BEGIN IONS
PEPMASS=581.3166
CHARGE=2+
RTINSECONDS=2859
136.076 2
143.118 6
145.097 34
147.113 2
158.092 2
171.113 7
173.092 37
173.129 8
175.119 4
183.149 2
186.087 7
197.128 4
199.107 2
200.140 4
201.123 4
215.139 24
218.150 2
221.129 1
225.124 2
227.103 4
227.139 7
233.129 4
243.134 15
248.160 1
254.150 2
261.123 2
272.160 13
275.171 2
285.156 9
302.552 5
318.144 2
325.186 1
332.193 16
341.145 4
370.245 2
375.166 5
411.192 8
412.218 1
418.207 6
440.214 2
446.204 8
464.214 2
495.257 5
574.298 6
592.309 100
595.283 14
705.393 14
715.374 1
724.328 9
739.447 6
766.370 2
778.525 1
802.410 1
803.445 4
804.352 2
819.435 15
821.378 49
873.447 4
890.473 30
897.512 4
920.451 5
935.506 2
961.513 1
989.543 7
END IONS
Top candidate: TAVANIPYGGAK 99%
Modified residues: none; Formula: C52H84N14O16; Theoretical neutral mass: 1160.6190 Da; Intensity explained: 63%; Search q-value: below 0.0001; Neutral mass: 1160.619 Da
Fragment annotation:
147.113 y1+
218.150 y2+
275.171 y3+
332.193 y4+
495.257 y5+
592.309 y6+
705.393 y7+
819.435 y8+
890.473 y9+
989.543 y10+
173.092 b2+
272.160 b3+
200.140 y2-H2O+
201.123 y2-NH3+
802.410 y8-NH3+
873.447 y9-NH3+
254.150 b3-H2O+
325.186 b4-H2O+
440.214 b5-NH3+
145.097 a2+
143.118 int AV-CO
158.092 int AN-CO
171.113 int AV
186.087 int AN
233.129 int PY-CO
261.123 int PY
285.156 int VAN
318.144 int PYG
375.166 int PYGG
446.204 int PYGGA
136.076 immonium Y
Probably co-isolated: ELVPEYQER [z=2] - y1+ 175.119, b2+ 243.134, y4+ 595.283, y5+ 724.328, y6+ 821.378, y7+ 920.451

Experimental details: Sample: Cajanus cajan. Experimental condition: material: leaf. Enzymatic digestion was performed using trypsin. Data were collected on Q Exactive HF.